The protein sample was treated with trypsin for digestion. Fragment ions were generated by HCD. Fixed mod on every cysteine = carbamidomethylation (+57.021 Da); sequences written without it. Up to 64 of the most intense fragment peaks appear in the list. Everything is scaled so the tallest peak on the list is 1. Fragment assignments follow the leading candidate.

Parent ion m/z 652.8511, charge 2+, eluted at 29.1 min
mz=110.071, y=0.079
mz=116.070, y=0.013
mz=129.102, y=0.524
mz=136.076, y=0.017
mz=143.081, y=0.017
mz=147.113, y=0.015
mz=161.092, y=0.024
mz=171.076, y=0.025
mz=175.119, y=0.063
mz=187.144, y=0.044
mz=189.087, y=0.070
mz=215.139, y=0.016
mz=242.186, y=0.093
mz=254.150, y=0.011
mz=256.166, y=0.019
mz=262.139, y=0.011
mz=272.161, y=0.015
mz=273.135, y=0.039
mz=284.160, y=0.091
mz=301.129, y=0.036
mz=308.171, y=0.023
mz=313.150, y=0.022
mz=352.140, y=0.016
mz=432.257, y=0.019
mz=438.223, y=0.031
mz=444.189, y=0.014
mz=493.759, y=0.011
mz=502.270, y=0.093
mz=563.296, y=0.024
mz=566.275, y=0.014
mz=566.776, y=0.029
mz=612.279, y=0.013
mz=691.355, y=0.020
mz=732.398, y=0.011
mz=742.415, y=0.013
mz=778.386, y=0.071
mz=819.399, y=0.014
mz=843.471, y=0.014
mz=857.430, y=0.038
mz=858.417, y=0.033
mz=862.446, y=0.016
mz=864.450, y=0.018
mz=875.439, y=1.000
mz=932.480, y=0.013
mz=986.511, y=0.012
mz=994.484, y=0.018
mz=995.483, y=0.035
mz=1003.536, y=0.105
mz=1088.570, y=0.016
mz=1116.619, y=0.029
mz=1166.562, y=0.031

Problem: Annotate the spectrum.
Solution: 161.092 = a2, 171.076 = b2-H2O, 175.119 = y1, 187.144 = int. TI-CO, 189.087 = b2, 215.139 = int. TI, 242.186 = int. IK, 284.160 = b3-H2O, 313.150 = int. PSQ, 432.257 = y4, 438.223 = y8^2, 444.189 = int. PSQM, 493.759 = y9-NH3^2, 502.270 = y9^2, 563.296 = y5, 691.355 = y6, 742.415 = b7, 778.386 = y7, 857.430 = y8-H2O, 858.417 = y8-NH3, 875.439 = y8, 986.511 = y9-NH3, 1003.536 = y9, 1116.619 = y10

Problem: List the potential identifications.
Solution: STIKPSQMSVAR (confidence 99%)